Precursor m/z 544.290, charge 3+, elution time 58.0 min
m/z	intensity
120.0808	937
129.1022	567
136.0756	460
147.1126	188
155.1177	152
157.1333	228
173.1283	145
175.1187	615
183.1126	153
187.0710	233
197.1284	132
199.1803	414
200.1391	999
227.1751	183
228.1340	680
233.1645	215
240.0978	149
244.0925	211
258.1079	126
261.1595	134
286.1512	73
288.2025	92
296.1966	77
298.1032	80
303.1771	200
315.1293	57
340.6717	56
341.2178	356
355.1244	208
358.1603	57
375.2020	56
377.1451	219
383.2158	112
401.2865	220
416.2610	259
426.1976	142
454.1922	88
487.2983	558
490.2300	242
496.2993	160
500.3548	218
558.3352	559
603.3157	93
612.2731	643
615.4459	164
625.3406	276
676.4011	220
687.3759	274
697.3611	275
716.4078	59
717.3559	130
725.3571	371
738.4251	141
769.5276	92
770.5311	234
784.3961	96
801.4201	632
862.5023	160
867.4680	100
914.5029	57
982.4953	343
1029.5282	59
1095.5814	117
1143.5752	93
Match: NIIFNDINEAALQR
Est. probability: 0.99
Elemental formula: C71H115N21O23; Share of listed intensity explained: 53%; Backbone bonds with an ion: 12 of 13; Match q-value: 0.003; Measured neutral mass: 1629.848 Da
Ions assigned: 175.1187 (y1); 303.1771 (y2); 416.2610 (y3); 487.2983 (y4); 558.3352 (y5); 687.3759 (y6); 801.4201 (y7); 914.5029 (y8); 1029.5282 (y9); 1143.5752 (y10); 228.1340 (b2); 341.2178 (b3); 717.3559 (b6); 286.1512 (y2-NH3); 784.3961 (y7-NH3); 200.1391 (a2); 199.1803 (int II-CO); 227.1751 (int II); 233.1645 (int IF-CO); 244.0925 (int NE); 261.1595 (int IF); 315.1293 (int NEA); 375.2020 (int IFN); 377.1451 (int FND); 490.2300 (int IFND); 120.0808 (immonium F)

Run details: The digestion used trypsin. MS/MS acquired on Q Exactive HF.